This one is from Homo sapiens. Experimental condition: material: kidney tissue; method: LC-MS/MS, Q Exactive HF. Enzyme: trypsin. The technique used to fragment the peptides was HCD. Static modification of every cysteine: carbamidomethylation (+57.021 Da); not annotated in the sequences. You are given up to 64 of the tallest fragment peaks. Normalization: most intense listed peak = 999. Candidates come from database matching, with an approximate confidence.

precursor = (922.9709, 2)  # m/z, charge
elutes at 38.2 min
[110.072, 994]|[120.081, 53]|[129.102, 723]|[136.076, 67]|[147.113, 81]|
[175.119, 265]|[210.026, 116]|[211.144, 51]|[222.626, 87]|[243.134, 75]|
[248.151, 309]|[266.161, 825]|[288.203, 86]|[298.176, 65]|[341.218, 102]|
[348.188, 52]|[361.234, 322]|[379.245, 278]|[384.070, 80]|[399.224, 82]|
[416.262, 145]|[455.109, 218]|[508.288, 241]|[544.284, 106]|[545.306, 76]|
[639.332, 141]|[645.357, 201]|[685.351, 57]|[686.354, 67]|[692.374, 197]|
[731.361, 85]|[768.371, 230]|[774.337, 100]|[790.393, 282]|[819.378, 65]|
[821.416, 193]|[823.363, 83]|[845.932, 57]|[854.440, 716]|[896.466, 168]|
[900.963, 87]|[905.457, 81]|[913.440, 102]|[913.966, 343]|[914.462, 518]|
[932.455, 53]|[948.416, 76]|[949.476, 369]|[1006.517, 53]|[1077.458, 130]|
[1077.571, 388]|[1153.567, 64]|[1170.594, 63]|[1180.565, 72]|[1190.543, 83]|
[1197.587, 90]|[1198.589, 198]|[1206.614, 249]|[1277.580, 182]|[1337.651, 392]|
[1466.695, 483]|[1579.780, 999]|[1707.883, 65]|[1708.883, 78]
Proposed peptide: HKLEMEKQEFEQLR
P(correct): 99%
Alternative assignments: none
Modified residues: none
Share of listed intensity explained: 73%
Observed mass: 1843.927 Da
Order not fixed by the main ion series: none
Interpreted peaks: y1 = 175.12 | y2 = 288.20 | y3 = 416.26 | y4 = 545.31 | y5 = 692.37 | y6 = 821.42 | y7 = 949.48 | y8 = 1077.57 | y9 = 1206.61 | y10 = 1337.65 | y11 = 1466.70 | y12 = 1579.78 | y12 2+ = 790.39 | y13 = 1707.88 | y13 2+ = 854.44 | b2 = 266.16 | b3 = 379.25 | b4 = 508.29 | b5 = 639.33 | b6 = 768.37 | b7 = 896.47 | b9 = 1153.57 | y7-NH3 = 932.46 | y13-NH3 2+ = 845.93 | b2-H2O = 248.15 | b3-H2O = 361.23 | b8-H2O = 1006.52 | p-H2O 2+ = 913.97 | p-NH3 2+ = 914.46 | internal-LE = 243.13 | Imm-H = 110.07 | Imm-F = 120.08 | y13 M+1 = 1708.88